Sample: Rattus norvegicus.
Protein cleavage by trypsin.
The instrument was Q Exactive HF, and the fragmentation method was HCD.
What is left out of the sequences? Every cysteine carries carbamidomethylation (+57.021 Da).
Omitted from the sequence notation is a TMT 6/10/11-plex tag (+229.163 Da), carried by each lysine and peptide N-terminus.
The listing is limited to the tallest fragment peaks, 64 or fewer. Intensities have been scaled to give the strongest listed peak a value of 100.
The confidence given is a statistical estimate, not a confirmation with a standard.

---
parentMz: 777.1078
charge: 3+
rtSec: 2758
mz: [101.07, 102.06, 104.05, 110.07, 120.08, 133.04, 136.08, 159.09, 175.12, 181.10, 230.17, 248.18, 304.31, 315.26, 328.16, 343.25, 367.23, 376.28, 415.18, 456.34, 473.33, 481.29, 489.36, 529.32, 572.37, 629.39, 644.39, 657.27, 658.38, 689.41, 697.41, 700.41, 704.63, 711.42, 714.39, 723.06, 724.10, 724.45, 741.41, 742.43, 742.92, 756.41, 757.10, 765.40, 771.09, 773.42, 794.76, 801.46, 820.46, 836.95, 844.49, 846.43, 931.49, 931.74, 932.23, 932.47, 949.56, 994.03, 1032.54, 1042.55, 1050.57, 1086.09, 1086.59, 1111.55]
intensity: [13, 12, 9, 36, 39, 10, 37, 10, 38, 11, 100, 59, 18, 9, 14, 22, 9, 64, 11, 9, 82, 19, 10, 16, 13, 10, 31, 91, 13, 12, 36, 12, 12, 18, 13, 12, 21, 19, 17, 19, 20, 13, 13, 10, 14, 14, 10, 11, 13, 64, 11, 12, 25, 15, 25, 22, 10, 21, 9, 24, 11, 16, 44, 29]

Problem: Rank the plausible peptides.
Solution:
  ILSEEEKPVFGPLPCR 99%

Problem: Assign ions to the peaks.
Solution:
imm. E: 102.06
imm. F: 120.08
imm. C(cam): 133.04
y1: 175.12
tag ion: 230.17
a1: 315.26
b1: 343.25
y3-NH3: 415.18
b2: 456.34
b7++: 644.39
y10++: 700.41
y11-NH3++: 756.41
b5: 801.46
y12-H2O++: 820.46
b11++: 844.49
y7: 846.43
b13++: 949.56
y15++: 994.03
y9: 1042.55

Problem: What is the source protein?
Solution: E3 ubiquitin-protein ligase (Ubr2, D5MTH0), residues 1346 to 1361; it is shared, with other genes numbering 1.

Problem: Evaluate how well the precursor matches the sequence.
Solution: The m/z calculates to 777.1045, so the error is +4.2 ppm.

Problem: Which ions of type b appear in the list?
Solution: b1, b2, b5, b7, b11 and b13.